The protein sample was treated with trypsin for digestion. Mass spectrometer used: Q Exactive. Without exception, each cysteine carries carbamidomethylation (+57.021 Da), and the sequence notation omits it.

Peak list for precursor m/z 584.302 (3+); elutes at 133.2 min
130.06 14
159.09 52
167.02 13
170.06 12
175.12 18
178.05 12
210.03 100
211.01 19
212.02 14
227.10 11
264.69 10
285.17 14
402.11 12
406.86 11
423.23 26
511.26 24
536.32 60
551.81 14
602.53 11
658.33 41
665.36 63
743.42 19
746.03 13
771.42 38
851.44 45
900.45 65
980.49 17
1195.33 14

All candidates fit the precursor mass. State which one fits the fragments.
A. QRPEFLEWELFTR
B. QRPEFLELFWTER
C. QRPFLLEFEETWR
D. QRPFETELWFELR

QRPEFLEWELFTR, choice A.

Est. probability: 99%
Annotation:
W immonium	159.09
y1	175.12
int PE	227.10
b2	285.17
y3	423.23
b4	511.26
y4	536.32
b5	658.33
y5	665.36
a6	743.42
b6	771.42
y6	851.44
b7	900.45
y7	980.49